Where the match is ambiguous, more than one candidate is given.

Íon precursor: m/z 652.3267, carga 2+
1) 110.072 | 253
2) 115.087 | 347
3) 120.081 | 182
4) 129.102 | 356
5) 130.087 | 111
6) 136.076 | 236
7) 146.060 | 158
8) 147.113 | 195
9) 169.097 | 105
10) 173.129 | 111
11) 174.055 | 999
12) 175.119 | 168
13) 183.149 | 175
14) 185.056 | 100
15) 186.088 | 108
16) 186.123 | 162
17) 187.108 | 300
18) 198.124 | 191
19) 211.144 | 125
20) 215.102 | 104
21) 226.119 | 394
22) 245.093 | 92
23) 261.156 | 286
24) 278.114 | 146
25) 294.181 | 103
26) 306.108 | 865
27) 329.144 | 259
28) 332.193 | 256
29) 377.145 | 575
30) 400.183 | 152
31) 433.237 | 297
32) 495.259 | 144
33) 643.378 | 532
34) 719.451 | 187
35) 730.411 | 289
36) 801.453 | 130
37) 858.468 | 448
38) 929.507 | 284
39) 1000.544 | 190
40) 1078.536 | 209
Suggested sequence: PQPINC(+57.02)VSFNK (0.80)
Annotated peaks: 147.113 is y1+; 261.156 is y2+; 495.259 is y4+; 1078.536 is y9+; 226.119 is b2+; 129.102 is y1-H2O+; 130.087 is y1-NH3+; 198.124 is a2+; 120.081 is immonium F

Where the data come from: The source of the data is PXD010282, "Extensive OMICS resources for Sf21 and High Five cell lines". The study's record names Spodoptera frugiperda and Trichoplusia ni. Experimental condition: strain: Sf21; material: cells; extract: tryptic peptides, high pH reversed-phase prefractionated; method: MaxQuant Andromeda peak list, HCD FTMS. Proteins were subjected to digestion with trypsin. The peak lists were processed by MaxQuant, which moves fragments of known charge to their 1+ m/z.